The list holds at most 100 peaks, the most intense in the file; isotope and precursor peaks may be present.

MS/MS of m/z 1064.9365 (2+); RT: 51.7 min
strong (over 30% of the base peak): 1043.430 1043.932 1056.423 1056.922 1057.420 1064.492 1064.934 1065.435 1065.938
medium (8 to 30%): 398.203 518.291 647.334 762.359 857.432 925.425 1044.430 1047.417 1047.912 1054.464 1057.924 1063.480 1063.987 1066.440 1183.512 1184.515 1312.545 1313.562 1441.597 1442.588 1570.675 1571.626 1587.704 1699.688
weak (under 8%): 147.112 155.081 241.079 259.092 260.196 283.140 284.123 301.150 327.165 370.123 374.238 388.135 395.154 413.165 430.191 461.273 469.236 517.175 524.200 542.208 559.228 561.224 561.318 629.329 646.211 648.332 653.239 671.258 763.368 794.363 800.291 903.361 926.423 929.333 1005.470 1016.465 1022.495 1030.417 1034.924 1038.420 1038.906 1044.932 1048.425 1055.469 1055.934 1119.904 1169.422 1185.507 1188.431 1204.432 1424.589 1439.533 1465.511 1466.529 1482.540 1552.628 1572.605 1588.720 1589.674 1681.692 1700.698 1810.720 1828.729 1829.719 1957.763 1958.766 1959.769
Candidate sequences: {"(+43.01)-KEEEEEEEEYDEGSNLK": "99%"}
Mods: carbamylation on the N-terminus; Formula: C86H129N21O42; Monoisotopic mass: 2127.8604 Da; Intensity explained: 68%; Source protein: Malectin (MLEC, Q14165); Position in protein: 230-246; Order not shown by the fragments: none
Ion assignments:
147.11 → y1
260.20 → y2
374.24 → y3
461.27 → y4
518.29 → y5
647.33 → y6
762.36 → y7
925.43 → y8
1054.46 → y9
1183.51 → y10
1312.55 → y11
1441.60 → y12
1699.69 → y14
1828.73 → y15
1957.76 → y16
301.15 → b2
430.19 → b3
559.23 → b4
1204.43 → b9
1482.54 → b11
629.33 → y6-18
1424.59 → y12-17
1552.63 → y13-18
1681.69 → y14-18
1810.72 → y15-18
283.14 → b2-18
284.12 → b2-17
413.17 → b3-17
542.21 → b4-17
671.26 → b5-17
800.29 → b6-17
929.33 → b7-17
1465.51 → b11-17
1055.93 → precursor-18^2+
1056.42 → precursor-17^2+
1064.93 → precursor^2+
241.08 → internal EE-18
259.09 → internal EE
370.12 → internal EEE-18
388.14 → internal EEE
517.18 → internal EEEE
648.33 → y6 iso1
763.37 → y7 iso1
926.42 → y8 iso1
1055.47 → y9 iso1
1056.92 → precursor-17^2+ iso1
1057.42 → precursor-17^2+ iso2
1057.92 → precursor-17^2+ iso3
1065.44 → precursor^2+ iso1
1065.94 → precursor^2+ iso2
1066.44 → precursor^2+ iso3
1184.52 → y10 iso1
1442.59 → y12 iso1
1700.70 → y14 iso1
1829.72 → y15 iso1
1958.77 → y16 iso1
1959.77 → y16 iso2

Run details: The sample comes from Homo sapiens. Urea lysis, TCEP/iodoacetamide, Lys-C then trypsin digestion, C18 desalting, hSAX fractionation pooled into 4 fractions; nanoLC C18 50 cm, 220 min gradient, Q Exactive Top10 HCD, label-free quantification. Conditions of this sample: strain: NB4; material: cells; medium: RPMI-1640; method: label-free nanoLC-MS/MS, Q Exactive, Top10 HCD. The enzyme used for digestion was trypsin. The technique used to fragment the peptides was HCD.